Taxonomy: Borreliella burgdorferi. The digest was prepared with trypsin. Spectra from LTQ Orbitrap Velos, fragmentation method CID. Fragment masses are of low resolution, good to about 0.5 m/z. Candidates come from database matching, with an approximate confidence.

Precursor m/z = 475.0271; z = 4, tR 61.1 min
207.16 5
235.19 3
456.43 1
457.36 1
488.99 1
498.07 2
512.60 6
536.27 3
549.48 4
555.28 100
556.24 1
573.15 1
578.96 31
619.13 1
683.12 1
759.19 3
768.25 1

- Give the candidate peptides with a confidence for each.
  * YAGAAVKIENKEHLILK: 99%

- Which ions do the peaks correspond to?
  a2 at 207.16 | b2 at 235.19 | y8(2+) at 498.07 | y13(3+) at 512.60 | y14(3+) at 536.27 | y15(3+) at 555.28 | y16(3+) at 578.96 | y13-H2O(2+) at 759.19

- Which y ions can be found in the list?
  y8, y13, y14, y15 and y16.

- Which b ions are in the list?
  b2.

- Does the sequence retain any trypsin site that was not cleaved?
  2 left uncut: after K7 and K11.

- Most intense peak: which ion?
  m/z: 555.28 | Ion: y15(3+) | Description: the last 15 residues (GAAVKIENKEHLILK), charge 3+